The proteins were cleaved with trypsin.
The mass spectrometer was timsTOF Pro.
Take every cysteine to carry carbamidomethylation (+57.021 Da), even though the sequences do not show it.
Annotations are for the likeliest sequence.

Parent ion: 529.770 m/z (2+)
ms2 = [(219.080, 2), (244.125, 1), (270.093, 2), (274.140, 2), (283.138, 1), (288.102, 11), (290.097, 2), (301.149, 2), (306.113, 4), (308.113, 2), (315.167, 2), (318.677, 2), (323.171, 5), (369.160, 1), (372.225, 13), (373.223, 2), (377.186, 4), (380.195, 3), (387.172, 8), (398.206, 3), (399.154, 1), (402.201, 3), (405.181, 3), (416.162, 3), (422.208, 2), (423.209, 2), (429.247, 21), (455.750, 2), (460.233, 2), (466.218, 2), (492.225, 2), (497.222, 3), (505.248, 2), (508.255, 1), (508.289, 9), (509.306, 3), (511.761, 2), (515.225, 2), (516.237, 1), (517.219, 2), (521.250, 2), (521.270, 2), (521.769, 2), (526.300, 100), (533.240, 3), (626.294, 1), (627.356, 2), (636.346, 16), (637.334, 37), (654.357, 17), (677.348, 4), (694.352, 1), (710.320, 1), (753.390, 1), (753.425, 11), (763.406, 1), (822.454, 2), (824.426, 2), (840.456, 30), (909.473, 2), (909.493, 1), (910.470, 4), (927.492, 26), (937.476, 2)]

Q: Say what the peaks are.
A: 219.08 -> b2 | 274.14 -> internal SSV | 288.10 -> b3-H2O | 306.11 -> b3 | 315.17 -> internal SVQ | 323.17 -> internal PGPA | 372.23 -> y4 | 377.19 -> a4 | 380.20 -> internal QPGP | 387.17 -> b4-H2O | 402.20 -> internal SSVQ | 405.18 -> b4 | 429.25 -> y5 | 505.25 -> a5 | 515.23 -> b5-H2O | 526.30 -> y6 | 533.24 -> b5 | 637.33 -> y7-NH3 | 654.36 -> y7 | 753.43 -> y8 | 822.45 -> y9-H2O | 840.46 -> y9 | 909.47 -> y10-H2O | 910.47 -> y10-NH3 | 927.49 -> y10

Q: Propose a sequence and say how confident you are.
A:
1. MSSVQPGPAGK	99%

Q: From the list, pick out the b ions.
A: b2, b3, b4 and b5.

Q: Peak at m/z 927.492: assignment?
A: The peak at m/z 927.492 belongs to y10, i.e. the last 10 residues (SSVQPGPAGK), charge 1+.